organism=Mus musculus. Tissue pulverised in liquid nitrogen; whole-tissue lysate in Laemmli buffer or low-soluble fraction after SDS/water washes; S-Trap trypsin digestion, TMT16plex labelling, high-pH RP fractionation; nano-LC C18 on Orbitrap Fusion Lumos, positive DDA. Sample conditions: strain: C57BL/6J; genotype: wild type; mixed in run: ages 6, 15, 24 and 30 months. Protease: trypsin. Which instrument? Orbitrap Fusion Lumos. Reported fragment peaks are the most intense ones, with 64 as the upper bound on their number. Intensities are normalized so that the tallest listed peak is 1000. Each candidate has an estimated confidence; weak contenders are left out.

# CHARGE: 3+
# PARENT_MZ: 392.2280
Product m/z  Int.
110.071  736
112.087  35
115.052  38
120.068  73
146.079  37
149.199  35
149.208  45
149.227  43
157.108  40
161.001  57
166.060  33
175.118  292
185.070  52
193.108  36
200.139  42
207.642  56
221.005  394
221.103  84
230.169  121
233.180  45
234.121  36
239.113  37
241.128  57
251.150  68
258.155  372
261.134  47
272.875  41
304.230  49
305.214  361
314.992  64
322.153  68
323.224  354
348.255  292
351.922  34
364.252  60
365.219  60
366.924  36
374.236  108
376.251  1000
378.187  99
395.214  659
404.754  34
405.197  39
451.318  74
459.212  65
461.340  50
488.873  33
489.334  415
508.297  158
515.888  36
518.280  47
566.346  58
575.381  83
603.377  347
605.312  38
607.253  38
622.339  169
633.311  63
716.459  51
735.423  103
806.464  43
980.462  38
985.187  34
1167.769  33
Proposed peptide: (+304.21)-ALNLHM(+15.99)R
Reliability: 0.99
Molecular formula: C44[13C]7H88N14[15N]2O13S
Explained intensity: 65%
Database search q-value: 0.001
Protein: D-glutamate cyclase, mitochondrial (Dglucy, Q8BH86)
Protein's organism: Mus musculus
Precursor neutral mass: 1173.662 Da
Interpreted peaks:
| m/z | ion |
|---|---|
| 110.071 | imm. H |
| 112.087 | imm. R-NH3 |
| 157.108 | y(1)-H2O+ |
| 175.118 | y(1)+ |
| 251.150 | internal LH |
| 258.155 | y(2)-CH4SO+ |
| 305.214 | whole tag |
| 322.153 | y(2)+ |
| 348.255 | a(1)+ |
| 376.251 | b(1)+ |
| 395.214 | y(3)-CH4SO+ |
| 459.212 | y(3)+ |
| 461.340 | a(2)+ |
| 489.334 | b(2)+ |
| 508.297 | y(4)-CH4SO+ |
| 575.381 | a(3)+ |
| 603.377 | b(3)+ |
| 622.339 | y(5)-CH4SO+ |
| 716.459 | b(4)+ |
| 735.423 | y(6)-CH4SO+ |